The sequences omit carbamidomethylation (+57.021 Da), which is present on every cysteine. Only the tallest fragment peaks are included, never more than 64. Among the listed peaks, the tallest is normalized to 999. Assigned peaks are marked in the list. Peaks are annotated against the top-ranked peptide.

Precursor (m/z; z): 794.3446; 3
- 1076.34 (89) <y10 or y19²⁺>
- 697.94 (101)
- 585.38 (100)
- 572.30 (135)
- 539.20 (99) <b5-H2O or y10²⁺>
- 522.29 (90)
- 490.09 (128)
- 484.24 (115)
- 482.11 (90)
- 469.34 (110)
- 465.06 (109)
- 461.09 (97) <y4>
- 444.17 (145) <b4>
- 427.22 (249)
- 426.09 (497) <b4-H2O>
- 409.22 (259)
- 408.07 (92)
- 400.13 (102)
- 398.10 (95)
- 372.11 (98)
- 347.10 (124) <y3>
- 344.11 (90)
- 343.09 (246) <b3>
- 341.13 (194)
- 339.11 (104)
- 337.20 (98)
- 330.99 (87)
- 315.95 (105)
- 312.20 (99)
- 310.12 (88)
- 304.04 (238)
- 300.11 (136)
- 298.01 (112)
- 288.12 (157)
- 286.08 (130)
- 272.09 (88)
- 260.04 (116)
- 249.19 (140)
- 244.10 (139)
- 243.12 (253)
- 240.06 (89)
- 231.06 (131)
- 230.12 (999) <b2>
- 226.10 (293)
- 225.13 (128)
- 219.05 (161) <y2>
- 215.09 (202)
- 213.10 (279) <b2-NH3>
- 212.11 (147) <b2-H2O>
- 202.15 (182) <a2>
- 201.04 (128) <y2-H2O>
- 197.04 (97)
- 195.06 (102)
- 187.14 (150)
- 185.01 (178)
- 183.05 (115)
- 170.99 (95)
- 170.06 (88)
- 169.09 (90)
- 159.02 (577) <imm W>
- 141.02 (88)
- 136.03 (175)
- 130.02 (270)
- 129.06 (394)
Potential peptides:
1) DNLTLWTSDMQGDGEEQNKEA | 90%
PTMs: none
Molecular formula: C97H149N27O41S
Cleavages seen: 6 of 20
Measured neutral mass: 2380.012 Da
Peptide ends: one end was not made by the enzyme

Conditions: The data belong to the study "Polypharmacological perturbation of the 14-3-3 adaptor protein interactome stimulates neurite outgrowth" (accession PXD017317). The origin of the sample is Rattus norvegicus. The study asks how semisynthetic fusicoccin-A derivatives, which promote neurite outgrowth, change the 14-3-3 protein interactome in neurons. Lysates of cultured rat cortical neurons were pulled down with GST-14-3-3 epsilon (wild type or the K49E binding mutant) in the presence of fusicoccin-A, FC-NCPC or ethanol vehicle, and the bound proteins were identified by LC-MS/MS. The sample: material: cortical neuron lysate; time: 7 days in vitro; extract: GST-14-3-3 epsilon pull-down. The protein sample was treated with trypsin for digestion. Mass spectrometer: Orbitrap Fusion. Fragments were measured at unit resolution, so match them within 0.5 m/z.